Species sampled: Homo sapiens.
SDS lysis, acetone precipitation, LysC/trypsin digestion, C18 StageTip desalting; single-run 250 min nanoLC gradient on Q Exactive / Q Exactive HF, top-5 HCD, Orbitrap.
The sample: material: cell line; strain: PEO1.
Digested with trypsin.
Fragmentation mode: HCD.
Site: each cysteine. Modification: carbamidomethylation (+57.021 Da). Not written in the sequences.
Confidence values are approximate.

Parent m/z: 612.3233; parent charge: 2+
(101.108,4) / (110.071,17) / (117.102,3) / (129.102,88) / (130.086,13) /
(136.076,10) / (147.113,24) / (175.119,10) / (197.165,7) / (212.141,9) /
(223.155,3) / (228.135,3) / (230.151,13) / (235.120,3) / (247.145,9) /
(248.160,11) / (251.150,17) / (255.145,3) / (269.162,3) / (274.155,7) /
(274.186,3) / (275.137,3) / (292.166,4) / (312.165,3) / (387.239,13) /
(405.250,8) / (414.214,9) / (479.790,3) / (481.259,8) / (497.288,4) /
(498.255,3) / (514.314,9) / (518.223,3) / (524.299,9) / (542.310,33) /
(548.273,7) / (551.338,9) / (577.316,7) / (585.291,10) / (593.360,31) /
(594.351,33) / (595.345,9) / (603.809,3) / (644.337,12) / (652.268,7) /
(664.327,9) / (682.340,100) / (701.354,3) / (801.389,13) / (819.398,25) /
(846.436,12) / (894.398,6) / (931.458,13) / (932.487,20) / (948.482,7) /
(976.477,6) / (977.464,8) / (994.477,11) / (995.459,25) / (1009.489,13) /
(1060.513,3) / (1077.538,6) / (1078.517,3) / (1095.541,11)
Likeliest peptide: KYLHPSSYTK
Estimated confidence: almost certain
PTMs: none | Elemental formula: C57H86N14O16 | Error: -2.1 ppm | Matched intensity: 65% | Bond coverage: 8 of 9
Fragment ions: y1 147.113 | y2 248.160 | y4 498.255 | y5 585.291 | y6 682.340 | y7 819.398 | y8 932.487 | y9 1095.541 | y9^2+ 548.273 | b2 292.166 | b3 405.250 | b4 542.310 | b8 976.477 | b9 1077.538 | y1-H2O 129.102 | y1-NH3 130.086 | y2-H2O 230.151 | y6-H2O 664.327 | y7-H2O 801.389 | y9-NH3 1078.517 | b2-H2O 274.155 | b2-NH3 275.137 | b3-H2O 387.239 | b4-H2O 524.299 | b9-NH3 1060.513 | a1 101.108 | a4 514.314 | precursor-NH3^2+ 603.809 | int LH-CO 223.155 | int HP 235.120 | int LH 251.150 | int YLH 414.214 | Imm-H 110.071 | Imm-Y 136.076